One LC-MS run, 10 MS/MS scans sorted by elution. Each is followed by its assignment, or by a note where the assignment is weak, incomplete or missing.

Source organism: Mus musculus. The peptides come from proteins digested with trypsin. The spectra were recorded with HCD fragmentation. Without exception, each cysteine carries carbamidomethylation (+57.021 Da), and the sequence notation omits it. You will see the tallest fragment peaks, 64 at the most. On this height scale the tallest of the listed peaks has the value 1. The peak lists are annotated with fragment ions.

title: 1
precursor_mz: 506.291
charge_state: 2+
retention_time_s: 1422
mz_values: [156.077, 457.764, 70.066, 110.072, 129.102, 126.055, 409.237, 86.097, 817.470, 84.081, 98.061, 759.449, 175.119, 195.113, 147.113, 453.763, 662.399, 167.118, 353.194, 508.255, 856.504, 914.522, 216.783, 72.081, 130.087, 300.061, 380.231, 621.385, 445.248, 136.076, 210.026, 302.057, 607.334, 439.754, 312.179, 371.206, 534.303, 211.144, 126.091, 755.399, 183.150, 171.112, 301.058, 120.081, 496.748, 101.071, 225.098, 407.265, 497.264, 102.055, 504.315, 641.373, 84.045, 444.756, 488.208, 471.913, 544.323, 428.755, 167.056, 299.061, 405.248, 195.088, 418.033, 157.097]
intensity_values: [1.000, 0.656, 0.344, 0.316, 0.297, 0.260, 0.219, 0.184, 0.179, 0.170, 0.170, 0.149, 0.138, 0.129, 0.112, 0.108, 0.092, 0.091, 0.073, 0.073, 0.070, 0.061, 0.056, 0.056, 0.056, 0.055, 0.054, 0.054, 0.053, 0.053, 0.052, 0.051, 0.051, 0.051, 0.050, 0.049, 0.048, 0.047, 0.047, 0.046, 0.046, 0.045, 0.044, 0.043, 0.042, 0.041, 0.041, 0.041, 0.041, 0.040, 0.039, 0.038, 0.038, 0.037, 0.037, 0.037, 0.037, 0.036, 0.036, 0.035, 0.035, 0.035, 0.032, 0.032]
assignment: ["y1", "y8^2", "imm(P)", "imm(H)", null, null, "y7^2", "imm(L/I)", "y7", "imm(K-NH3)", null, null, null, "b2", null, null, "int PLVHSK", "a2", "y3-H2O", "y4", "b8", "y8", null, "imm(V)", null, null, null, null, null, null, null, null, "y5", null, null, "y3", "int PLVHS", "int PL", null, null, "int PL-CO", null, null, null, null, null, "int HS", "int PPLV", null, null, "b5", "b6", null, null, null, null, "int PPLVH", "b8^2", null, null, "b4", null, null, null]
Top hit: PPPLVHSKH, probability 98%
Molecular formula: C47H74N14O11; Taxon: Mus musculus

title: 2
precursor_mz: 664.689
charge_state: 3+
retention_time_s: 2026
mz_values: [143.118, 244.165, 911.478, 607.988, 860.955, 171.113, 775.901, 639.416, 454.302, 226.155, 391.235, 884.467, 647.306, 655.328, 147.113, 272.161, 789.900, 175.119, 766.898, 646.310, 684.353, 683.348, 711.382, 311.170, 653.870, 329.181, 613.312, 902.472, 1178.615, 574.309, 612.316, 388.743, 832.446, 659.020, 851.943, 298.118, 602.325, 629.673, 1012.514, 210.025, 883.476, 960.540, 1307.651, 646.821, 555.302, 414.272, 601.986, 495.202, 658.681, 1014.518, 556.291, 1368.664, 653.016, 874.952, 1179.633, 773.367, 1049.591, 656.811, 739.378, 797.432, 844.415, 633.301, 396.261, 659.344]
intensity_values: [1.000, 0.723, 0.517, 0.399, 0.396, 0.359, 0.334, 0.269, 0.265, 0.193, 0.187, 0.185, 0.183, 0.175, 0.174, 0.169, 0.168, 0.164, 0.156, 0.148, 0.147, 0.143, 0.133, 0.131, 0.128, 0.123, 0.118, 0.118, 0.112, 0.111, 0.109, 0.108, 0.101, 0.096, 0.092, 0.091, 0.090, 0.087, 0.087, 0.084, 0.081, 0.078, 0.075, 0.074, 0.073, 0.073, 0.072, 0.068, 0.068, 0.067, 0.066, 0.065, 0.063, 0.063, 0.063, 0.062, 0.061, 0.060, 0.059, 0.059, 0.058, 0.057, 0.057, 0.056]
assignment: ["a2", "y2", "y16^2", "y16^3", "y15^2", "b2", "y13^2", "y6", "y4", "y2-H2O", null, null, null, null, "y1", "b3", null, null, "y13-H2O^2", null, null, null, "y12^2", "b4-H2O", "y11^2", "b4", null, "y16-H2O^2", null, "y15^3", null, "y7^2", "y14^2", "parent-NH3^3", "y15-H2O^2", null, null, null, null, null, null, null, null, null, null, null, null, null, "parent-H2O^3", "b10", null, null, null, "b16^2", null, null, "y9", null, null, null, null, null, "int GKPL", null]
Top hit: GITGIEDKEAW(+15.99)HGKPLPK, probability 90%
Molecular formula: C90H142N24O27; Taxon: Mus musculus

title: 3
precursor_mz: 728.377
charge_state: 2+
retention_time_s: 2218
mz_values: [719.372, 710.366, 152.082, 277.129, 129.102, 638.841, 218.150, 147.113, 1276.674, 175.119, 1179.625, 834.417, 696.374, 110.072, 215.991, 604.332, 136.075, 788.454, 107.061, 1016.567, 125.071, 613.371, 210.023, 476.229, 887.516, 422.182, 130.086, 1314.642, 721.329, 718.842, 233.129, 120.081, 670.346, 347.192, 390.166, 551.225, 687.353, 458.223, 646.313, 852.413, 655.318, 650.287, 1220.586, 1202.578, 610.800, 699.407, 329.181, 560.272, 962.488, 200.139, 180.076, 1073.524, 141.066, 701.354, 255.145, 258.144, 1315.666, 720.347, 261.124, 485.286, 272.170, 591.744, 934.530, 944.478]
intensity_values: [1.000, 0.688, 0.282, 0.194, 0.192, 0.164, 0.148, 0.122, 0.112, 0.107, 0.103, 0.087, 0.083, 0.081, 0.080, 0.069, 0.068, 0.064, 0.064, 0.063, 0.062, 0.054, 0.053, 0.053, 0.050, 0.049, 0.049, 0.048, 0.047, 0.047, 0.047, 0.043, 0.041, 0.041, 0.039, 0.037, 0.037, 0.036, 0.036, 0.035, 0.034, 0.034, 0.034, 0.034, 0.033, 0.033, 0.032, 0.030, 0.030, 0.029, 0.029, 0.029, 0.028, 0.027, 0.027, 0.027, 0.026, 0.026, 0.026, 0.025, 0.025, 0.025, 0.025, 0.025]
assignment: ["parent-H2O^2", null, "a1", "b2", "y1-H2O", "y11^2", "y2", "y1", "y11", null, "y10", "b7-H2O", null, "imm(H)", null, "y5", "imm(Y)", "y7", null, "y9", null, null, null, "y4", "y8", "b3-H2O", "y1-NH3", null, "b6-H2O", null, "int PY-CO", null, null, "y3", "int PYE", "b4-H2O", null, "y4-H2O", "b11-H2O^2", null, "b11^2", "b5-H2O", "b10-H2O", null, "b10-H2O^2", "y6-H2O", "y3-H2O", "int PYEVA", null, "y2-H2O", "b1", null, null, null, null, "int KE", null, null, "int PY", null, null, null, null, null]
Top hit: (+42.01)-HPYEVAIKEEAK, probability 90%
Molecular formula: C66H102N16O21; Taxon: Mus musculus

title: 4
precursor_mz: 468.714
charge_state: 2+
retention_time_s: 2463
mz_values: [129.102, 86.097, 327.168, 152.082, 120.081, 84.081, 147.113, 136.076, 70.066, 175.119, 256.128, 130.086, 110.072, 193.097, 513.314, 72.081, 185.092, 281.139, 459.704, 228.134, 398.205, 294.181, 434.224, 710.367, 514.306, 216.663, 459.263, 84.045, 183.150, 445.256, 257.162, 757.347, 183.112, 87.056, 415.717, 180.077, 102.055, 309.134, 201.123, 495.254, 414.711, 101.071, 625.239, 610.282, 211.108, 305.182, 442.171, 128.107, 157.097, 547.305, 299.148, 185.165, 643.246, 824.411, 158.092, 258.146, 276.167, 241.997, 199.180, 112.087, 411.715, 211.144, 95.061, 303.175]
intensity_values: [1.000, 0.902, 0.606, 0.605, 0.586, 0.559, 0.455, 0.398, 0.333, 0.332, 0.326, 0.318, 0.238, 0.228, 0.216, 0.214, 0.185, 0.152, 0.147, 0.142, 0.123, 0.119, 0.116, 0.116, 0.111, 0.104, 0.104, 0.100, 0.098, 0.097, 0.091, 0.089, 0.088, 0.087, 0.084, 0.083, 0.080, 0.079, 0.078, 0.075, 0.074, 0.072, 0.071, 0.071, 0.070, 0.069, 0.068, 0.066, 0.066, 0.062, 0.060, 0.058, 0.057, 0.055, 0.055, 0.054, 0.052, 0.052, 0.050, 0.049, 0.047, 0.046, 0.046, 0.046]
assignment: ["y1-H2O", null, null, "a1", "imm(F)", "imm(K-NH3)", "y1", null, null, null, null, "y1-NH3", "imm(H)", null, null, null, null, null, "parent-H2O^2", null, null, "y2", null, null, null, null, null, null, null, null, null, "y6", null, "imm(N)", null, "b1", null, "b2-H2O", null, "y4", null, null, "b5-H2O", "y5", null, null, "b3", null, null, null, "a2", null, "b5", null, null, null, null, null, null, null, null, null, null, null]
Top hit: (+42.01)-HFDSNFK, probability 90%
Molecular formula: C43H57N11O13; Taxon: Mus musculus

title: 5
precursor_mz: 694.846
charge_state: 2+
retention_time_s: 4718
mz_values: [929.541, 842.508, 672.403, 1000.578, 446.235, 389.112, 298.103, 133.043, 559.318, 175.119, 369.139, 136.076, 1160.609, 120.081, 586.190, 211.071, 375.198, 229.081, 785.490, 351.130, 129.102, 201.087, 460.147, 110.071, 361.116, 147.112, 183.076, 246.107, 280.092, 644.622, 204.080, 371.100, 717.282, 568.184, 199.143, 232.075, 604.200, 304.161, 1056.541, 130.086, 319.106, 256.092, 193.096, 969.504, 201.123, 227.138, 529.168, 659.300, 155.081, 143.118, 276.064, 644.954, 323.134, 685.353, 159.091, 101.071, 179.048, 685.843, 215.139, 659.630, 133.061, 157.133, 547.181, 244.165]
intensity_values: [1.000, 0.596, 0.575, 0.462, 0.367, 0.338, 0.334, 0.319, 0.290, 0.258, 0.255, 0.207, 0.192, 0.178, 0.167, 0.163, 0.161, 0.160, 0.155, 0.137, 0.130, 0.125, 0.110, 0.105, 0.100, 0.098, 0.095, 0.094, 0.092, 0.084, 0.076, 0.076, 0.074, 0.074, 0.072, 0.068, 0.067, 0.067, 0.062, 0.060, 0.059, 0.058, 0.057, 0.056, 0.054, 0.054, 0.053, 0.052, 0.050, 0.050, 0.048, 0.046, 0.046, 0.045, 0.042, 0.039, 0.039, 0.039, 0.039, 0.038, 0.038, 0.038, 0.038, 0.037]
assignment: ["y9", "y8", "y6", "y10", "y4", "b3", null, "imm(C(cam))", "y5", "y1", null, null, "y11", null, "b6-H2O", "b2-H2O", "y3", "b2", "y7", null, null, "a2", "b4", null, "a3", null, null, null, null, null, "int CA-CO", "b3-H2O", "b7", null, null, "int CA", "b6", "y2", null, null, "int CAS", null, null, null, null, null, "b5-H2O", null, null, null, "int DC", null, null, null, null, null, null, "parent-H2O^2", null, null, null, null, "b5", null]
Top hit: (+42.01)-ADCASGILLAAER, probability 85%
Molecular formula: C57H97N17O21S; Taxon: Mus musculus

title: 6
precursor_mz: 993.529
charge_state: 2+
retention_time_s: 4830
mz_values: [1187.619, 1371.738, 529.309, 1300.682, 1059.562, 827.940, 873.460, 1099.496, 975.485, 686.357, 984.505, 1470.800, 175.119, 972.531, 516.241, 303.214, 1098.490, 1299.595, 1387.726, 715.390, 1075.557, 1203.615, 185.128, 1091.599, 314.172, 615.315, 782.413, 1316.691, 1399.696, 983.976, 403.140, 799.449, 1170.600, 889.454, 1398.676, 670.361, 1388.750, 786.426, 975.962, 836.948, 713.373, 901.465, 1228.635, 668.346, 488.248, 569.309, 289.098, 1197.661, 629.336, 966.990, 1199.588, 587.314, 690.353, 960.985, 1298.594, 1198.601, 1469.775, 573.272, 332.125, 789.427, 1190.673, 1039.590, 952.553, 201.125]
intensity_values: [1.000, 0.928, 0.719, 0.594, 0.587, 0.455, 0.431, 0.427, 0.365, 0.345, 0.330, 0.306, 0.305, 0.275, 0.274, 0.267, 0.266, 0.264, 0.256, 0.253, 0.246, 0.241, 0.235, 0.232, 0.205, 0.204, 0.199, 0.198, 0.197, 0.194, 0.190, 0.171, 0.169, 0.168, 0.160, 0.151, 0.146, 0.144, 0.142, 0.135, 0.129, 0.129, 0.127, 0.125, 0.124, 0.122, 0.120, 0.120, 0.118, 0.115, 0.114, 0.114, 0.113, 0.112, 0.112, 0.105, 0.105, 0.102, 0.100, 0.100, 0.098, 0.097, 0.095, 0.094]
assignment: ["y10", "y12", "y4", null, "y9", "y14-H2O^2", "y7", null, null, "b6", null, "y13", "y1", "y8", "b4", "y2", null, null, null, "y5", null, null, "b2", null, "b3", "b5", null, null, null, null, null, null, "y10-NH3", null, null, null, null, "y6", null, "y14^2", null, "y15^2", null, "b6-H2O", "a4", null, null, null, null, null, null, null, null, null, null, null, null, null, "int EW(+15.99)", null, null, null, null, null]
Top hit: LAEW(+15.99)VAIQSVSAWPEKR, probability 90%
Molecular formula: C91H140N24O26; Taxon: Mus musculus

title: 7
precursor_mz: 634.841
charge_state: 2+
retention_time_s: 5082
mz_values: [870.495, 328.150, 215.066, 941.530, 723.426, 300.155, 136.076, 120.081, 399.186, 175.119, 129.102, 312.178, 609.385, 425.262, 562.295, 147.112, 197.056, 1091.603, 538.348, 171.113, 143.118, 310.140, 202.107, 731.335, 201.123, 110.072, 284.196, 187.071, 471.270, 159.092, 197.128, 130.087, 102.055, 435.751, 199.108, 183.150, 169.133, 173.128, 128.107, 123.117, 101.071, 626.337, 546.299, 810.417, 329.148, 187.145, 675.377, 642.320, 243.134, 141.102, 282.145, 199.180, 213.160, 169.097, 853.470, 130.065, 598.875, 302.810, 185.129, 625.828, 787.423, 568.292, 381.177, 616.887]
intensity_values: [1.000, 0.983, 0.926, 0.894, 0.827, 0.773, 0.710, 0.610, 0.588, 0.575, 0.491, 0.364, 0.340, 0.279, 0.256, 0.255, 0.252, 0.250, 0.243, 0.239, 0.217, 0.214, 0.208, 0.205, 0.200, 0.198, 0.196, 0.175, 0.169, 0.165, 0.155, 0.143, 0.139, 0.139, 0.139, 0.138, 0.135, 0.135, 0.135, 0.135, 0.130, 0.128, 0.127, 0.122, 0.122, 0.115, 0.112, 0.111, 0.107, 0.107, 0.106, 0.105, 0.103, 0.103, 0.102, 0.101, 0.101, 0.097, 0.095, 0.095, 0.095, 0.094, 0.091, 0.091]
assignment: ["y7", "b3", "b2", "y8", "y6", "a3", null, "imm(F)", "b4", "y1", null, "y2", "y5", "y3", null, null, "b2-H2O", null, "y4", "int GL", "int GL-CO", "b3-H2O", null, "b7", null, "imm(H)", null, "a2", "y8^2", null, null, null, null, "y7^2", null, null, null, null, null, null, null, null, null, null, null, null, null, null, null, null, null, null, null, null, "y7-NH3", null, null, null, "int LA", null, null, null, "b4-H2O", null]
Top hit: (+42.01)-DGLAFNALIHR, probability 75%

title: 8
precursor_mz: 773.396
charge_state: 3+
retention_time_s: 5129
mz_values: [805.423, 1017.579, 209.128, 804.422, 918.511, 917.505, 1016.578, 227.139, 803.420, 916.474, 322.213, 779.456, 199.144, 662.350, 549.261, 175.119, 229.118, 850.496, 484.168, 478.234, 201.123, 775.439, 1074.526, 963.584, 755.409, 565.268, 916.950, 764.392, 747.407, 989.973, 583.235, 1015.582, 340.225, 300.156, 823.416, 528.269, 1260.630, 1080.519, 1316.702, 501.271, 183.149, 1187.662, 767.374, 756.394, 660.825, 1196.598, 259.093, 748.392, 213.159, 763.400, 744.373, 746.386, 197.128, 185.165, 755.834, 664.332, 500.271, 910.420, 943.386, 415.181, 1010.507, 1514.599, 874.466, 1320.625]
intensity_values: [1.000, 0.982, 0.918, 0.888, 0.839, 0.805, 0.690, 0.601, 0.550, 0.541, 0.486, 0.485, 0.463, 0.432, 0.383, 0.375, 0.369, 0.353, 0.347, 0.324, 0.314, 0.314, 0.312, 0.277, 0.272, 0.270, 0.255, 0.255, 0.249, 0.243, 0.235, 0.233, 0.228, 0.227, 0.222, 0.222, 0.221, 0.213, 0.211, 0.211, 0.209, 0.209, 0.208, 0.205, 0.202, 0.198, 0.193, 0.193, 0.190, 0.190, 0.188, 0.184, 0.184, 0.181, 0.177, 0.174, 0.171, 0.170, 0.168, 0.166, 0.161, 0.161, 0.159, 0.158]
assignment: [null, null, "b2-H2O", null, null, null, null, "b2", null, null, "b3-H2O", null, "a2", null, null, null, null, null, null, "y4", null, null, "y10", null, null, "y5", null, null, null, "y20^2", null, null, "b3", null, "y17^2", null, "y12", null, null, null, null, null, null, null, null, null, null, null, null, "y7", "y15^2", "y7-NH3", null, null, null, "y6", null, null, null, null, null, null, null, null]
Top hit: (+26.02)-VTIFGESAGGISVSSHVVSPM(+15.99)SK, probability 40%

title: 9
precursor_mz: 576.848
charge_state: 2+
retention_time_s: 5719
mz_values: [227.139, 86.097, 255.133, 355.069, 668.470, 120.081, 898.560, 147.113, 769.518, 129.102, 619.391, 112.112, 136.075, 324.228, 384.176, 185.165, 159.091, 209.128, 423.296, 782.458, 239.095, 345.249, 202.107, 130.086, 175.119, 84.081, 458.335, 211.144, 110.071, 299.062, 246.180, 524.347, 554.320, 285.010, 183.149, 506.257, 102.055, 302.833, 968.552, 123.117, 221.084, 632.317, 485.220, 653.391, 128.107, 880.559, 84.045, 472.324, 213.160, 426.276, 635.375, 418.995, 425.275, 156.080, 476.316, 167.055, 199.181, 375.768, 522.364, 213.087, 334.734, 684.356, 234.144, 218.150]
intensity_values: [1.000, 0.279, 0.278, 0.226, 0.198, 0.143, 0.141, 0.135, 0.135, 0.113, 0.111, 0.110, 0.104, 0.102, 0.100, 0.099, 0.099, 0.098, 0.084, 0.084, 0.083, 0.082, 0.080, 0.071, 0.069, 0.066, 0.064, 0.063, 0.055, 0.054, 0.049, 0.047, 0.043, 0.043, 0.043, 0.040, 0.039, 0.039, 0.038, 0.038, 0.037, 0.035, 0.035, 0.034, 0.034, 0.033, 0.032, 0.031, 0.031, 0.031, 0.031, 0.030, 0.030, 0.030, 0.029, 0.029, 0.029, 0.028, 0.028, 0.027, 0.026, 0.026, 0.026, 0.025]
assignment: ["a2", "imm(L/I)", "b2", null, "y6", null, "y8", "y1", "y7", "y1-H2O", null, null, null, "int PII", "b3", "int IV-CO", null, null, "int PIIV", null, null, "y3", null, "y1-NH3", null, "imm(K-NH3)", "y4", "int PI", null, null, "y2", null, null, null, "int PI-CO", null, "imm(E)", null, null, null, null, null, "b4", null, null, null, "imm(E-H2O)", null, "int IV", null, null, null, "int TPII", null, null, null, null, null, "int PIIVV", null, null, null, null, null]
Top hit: (+26.02)-DLETPIIVVK, probability 85%
Taxon: Mus musculus

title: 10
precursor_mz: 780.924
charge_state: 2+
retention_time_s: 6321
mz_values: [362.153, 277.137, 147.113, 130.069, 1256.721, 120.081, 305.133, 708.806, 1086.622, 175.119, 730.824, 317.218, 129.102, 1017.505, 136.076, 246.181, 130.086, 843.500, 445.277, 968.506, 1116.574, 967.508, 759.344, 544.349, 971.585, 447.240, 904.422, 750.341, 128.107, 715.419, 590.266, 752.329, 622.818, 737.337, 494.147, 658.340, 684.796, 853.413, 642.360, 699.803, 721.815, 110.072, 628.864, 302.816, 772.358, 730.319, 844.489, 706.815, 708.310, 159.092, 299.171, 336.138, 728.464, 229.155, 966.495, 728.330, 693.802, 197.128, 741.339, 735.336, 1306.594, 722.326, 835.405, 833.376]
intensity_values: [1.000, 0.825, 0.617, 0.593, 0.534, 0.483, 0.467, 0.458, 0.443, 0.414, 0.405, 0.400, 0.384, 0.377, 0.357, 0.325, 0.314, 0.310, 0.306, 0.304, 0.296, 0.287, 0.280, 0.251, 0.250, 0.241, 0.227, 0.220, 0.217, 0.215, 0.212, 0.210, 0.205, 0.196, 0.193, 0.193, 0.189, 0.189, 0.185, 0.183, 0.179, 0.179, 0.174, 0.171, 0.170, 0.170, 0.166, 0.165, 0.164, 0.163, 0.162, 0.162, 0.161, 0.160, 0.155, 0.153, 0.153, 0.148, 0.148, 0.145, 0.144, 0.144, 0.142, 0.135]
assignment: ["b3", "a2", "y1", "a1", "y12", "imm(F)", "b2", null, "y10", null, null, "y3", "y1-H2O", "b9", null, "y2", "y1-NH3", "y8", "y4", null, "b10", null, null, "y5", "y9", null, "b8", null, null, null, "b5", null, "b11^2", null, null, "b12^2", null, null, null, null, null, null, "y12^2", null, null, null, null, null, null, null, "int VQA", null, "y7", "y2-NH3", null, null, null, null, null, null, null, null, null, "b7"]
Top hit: (+26.02)-MFGIDKDAIVQAVK, probability 65%